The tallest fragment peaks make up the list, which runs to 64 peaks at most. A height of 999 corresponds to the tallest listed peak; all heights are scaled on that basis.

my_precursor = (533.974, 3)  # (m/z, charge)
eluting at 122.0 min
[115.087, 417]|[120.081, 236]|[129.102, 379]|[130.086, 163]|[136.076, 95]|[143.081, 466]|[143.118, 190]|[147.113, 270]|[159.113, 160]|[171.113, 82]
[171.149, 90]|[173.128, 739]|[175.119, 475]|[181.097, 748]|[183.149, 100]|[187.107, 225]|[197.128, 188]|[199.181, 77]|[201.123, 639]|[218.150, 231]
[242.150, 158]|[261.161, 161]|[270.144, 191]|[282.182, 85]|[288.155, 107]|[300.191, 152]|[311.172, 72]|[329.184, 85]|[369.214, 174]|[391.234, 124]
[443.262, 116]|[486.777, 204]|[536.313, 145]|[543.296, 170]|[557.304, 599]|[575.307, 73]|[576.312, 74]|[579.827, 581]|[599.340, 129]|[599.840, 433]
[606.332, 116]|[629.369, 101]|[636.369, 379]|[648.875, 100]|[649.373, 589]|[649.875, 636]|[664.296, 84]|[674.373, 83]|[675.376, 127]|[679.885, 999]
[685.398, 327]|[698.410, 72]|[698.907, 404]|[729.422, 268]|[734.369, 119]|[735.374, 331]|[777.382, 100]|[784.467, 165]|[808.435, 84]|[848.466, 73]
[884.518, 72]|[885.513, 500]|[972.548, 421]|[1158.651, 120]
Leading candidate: AAVSLSVSTVKPLGDR (99%)
PTMs: none; Chemical formula: C69H122N20O23; Calculated monoisotopic mass: 1598.8992 Da; Explained intensity: 56%; Cleavages seen: 11 of 15; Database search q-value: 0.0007; Precursor neutral mass: 1598.900 Da; Order not shown by the fragments: P12-D15
Fragment matches:
[115.087, 417] "a2"|[120.081, 236] "n/a"|[129.102, 379] "n/a"|[130.086, 163] "n/a"|[136.076, 95] "n/a"|[143.081, 466] "b2"|[143.118, 190] "int AV-CO"|[147.113, 270] "n/a"|[159.113, 160] "int VS-CO"|[171.113, 82] "int AV"
[171.149, 90] "n/a"|[173.128, 739] "int SL-CO"|[175.119, 475] "y1"|[181.097, 748] "n/a"|[183.149, 100] "n/a"|[187.107, 225] "int VS"|[197.128, 188] "n/a"|[199.181, 77] "n/a"|[201.123, 639] "int SL"|[218.150, 231] "n/a"
[242.150, 158] "b3"|[261.161, 161] "n/a"|[270.144, 191] "int SLS-H2O"|[282.182, 85] "int VSL-H2O"|[288.155, 107] "int SLS"|[300.191, 152] "int VSL"|[311.172, 72] "b4-H2O"|[329.184, 85] "b4"|[369.214, 174] "n/a"|[391.234, 124] "n/a"
[443.262, 116] "y8 2+"|[486.777, 204] "y9 2+"|[536.313, 145] "y10 2+"|[543.296, 170] "n/a"|[557.304, 599] "y5"|[575.307, 73] "n/a"|[576.312, 74] "n/a"|[579.827, 581] "y11 2+"|[599.340, 129] "n/a"|[599.840, 433] "n/a"
[606.332, 116] "n/a"|[629.369, 101] "n/a"|[636.369, 379] "y12 2+"|[648.875, 100] "n/a"|[649.373, 589] "n/a"|[649.875, 636] "n/a"|[664.296, 84] "n/a"|[674.373, 83] "n/a"|[675.376, 127] "n/a"|[679.885, 999] "y13 2+"
[685.398, 327] "y6"|[698.410, 72] "n/a"|[698.907, 404] "n/a"|[729.422, 268] "y14 2+"|[734.369, 119] "n/a"|[735.374, 331] "n/a"|[777.382, 100] "n/a"|[784.467, 165] "y7"|[808.435, 84] "n/a"|[848.466, 73] "n/a"
[884.518, 72] "n/a"|[885.513, 500] "y8"|[972.548, 421] "y9"|[1158.651, 120] "y11"

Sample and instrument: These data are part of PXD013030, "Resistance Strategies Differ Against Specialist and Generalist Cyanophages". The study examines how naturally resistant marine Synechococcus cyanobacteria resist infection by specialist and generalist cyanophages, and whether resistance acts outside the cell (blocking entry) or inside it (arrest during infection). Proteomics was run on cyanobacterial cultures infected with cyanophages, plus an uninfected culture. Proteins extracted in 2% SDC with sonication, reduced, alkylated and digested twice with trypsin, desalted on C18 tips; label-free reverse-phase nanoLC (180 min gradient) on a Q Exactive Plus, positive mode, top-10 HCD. Sample conditions: organism: Synechococcus; treatment: cyanophage infection. Proteins were cut into peptides with trypsin. The spectra were recorded with HCD fragmentation.